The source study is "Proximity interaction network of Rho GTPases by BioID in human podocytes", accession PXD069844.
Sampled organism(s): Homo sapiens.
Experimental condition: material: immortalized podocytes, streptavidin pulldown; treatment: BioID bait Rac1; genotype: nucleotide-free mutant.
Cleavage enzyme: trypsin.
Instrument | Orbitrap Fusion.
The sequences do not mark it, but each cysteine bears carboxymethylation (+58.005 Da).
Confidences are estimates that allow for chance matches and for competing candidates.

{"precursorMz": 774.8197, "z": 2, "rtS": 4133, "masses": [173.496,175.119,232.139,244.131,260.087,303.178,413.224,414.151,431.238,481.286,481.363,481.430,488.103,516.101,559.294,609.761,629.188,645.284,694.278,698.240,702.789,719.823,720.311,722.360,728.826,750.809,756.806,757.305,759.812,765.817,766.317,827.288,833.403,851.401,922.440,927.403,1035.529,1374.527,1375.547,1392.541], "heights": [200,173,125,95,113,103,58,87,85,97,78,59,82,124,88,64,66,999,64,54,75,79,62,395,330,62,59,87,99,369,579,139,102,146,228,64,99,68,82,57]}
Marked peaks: no ion series assigned
Possible identities: not identified